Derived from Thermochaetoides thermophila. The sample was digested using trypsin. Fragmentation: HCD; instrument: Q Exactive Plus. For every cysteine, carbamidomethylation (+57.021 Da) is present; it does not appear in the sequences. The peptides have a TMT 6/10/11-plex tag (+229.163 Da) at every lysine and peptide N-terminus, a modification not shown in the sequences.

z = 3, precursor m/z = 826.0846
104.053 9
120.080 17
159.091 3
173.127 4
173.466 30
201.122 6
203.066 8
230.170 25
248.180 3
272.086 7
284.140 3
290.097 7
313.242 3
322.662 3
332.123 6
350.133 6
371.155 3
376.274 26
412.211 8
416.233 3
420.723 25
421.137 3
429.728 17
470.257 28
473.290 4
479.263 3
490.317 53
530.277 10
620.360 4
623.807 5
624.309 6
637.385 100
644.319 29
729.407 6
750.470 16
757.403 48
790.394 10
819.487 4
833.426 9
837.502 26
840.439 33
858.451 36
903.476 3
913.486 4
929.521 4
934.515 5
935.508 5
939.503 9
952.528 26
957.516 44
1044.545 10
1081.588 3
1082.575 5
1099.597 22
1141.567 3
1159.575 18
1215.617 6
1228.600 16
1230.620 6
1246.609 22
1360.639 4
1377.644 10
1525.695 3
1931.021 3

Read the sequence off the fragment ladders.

With m/z 826.0846 and charge 3+, the precursor has a neutral mass of 2475.232 Da.

y series (read from the C-terminus; start 19.018, water plus a proton):
y1 376.274: +357.256 = K(+229.16)
y2 490.317: +114.043 = N
y3 637.385: +147.068 = F
y4 750.470: +113.085 = L/I
y5 837.502: +87.032 = S
y6 952.528: +115.026 = D
y7 1099.597: +147.069 = F
Last y ion to MH+: 1376.64 = a gap, not read here

From a start of one proton (1.007), the b ions read from the N-terminal end:
b(n) 416.233: +415.226 = a gap, perhaps W, or A + D, or E + G, after taking off the terminal +229.16
b(n) 530.277: +114.044 = N
b(n) 644.319: +114.042 = N
b(n) 757.403: +113.084 = L/I
b(n) 858.451: +101.048 = T
b(n) 957.516: +99.065 = V
b(n) 1044.545: +87.029 = S
b(n) 1159.575: +115.030 = D
b(n) 1246.609: +87.034 = S
b(n) 1377.644: +131.035 = M

Partial sequence: <gap 415.226>NNLTVSDSMFDSLFNK. Any L could be I.

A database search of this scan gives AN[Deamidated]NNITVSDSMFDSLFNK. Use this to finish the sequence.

- [TMT6plex]-AN[Deamidated]: calculated 415.227, observed 415.226
The whole peptide comes to 2475.236 Da, against 2475.232 measured.

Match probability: 90%
Peak labels: immonium M = 104.053, immonium F = 120.080, int(TV-28) = 173.127, int(TV) = 201.122, int(SD) = 203.066, whole tag = 230.170, int(SDS-18) = 272.086, int(SDS) = 290.097, int(FDS-18) = 332.123, int(FDS) = 350.133, y1 = 376.274, b2 = 416.233, int(SDSM) = 421.137, y2-17 = 473.290, y2 = 490.317, b3 = 530.277, y3-17 = 620.360, y3 = 637.385, b4 = 644.319, a5 = 729.407, y4 = 750.470, b5 = 757.403, y5-18 = 819.487, y5 = 837.502, b6-18 = 840.439, b6 = 858.451, a7 = 929.521, y6-18 = 934.515, y6-17 = 935.508, b7-18 = 939.503, y6 = 952.528, b7 = 957.516, b8 = 1044.545, y7-18 = 1081.588, y7-17 = 1082.575, y7 = 1099.597, b9-18 = 1141.567, b9 = 1159.575, b10-18 = 1228.600, b10 = 1246.609, b11 = 1377.644